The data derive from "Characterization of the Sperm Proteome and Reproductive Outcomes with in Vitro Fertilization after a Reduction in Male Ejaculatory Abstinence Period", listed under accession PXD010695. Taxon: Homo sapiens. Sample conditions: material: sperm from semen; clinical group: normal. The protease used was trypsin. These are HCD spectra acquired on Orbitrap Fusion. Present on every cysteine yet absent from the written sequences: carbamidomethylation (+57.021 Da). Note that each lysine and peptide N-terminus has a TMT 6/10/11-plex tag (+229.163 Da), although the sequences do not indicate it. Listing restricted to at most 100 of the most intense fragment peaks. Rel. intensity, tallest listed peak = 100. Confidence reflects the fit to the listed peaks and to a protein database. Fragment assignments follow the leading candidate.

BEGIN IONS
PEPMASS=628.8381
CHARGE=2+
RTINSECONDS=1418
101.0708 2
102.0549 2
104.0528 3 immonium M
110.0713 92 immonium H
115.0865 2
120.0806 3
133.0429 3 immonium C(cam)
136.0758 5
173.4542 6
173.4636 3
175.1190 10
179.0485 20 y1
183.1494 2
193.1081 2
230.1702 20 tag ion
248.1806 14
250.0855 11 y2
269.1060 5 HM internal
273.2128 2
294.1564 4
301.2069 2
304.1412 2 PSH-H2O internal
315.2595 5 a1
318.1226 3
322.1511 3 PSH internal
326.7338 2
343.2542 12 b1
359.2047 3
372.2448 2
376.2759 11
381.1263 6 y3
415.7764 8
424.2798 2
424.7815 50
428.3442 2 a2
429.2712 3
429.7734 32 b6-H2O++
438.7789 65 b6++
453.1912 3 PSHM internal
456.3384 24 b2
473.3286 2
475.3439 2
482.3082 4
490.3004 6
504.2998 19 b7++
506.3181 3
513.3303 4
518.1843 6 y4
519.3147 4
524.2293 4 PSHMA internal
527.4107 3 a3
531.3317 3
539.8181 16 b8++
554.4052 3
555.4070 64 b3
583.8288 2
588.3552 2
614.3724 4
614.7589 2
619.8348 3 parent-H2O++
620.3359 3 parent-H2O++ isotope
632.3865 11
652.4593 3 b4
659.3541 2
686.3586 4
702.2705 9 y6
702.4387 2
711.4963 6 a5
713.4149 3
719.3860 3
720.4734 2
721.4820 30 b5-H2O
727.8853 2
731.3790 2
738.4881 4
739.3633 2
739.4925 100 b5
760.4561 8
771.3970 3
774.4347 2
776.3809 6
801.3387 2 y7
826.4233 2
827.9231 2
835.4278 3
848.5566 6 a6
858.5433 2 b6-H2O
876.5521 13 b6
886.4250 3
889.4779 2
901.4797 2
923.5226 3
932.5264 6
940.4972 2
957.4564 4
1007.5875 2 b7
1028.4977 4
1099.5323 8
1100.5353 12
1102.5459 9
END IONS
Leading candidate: LIVPSHMAC (confidence 0.99)
Chemical formula: C52[13C]4H94N13[15N]O14S2 | Theoretical neutral mass: 1255.6620 Da | Share of listed intensity explained: 67% | Cleavages seen: 8 of 8 | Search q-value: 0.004 | Protein's organism: Homo sapiens | Precursor neutral mass: 1255.662 Da | Peptide ends: one end was not made by the enzyme